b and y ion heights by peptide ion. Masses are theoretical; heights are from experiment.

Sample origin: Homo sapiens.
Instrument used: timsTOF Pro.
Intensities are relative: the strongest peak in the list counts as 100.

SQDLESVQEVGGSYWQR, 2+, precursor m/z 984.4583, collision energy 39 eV
303.18 44 y2
331.12 46 b3
444.21 45 b4
489.26 24 y3
573.25 24 b5
652.32 26 y4
759.35 36 b7
853.40 100 y7
887.41 29 b8
952.46 4 y8
1016.45 36 b9
1081.51 26 y9
1115.52 35 b10
1209.56 9 y10

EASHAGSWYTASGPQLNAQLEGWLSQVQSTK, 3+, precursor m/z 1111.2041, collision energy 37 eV
335.19 52 y3
425.18 26 b4
463.25 49 y4
553.24 19 b6
562.32 47 y5
567.30 29 y10++
690.38 13 y6
777.41 74 y7
787.91 45 y14++
844.93 58 y15++
890.49 35 y8
914.92 46 b18++
978.95 40 b19++
1035.49 42 b20++
1042.54 51 y19++
1100.01 56 b21++
1128.52 100 b22++
1133.59 44 y10
1161.50 22 b11
1221.56 31 b23++
1248.53 19 b12
1262.64 31 y11

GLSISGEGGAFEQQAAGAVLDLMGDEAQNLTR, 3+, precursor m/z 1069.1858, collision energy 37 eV
458.26 76 b5
503.29 79 y4
702.39 25 y6
738.36 89 y13++
829.41 58 b10
831.43 49 y7
946.46 100 y8
1003.48 24 y9
1134.52 68 y10

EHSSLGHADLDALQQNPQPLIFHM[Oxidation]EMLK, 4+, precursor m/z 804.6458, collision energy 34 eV
467.70 100 b9++
524.25 74 b10++
581.76 88 b11++
611.28 46 b6
617.28 59 b12++
637.84 51 y10++
673.82 61 b13++
737.85 57 b14++
750.39 43 y12++
801.88 46 b15++
804.37 28 y6
807.41 40 y13++
858.90 48 b16++
1064.53 63 y8
1274.66 52 y10

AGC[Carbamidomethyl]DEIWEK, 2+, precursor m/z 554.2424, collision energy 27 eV
276.16 87 y2
289.10 63 b3
404.12 72 b4
462.23 69 y3
533.17 49 b5
575.32 65 y4
646.25 90 b6
704.36 95 y5
819.39 73 y6
832.33 66 b7
961.37 72 b8
979.42 100 y7
1036.44 34 y8

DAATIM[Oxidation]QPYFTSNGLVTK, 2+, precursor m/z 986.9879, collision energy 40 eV
248.16 56 y2
347.23 100 y3
359.16 87 b4
472.24 99 b5
517.33 69 y5
619.28 84 b6
631.38 65 y6
718.41 62 y7
747.33 99 b7
819.46 59 y8
844.39 55 b8
966.53 61 y9
1129.59 39 y10
1154.52 45 b10
1226.64 74 y11
1255.57 50 b11
1354.70 34 y12
1501.74 44 y13

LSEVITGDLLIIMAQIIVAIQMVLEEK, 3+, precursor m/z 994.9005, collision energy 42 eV
330.17 68 b3
405.20 81 y3
429.23 7 b4
438.73 92 y7++
495.27 58 y8++
518.28 26 y4
542.32 54 b5
580.32 93 y10++
617.35 61 y5
643.37 18 b6
700.39 34 b7
748.39 59 y6
757.44 35 y13++
815.41 50 b8
876.45 100 y7
928.50 55 b9
989.53 45 y8
1041.58 76 b10
1060.57 7 y9
1154.67 34 b11
1159.64 37 y10
1272.72 38 y11
1398.79 14 b13

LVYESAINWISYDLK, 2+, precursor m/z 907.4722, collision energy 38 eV
375.22 22 y3
376.22 100 b3
505.27 77 b4
538.29 78 y4
625.32 34 y5
663.33 57 b6
776.42 54 b7
1038.53 14 y8
1151.61 17 y9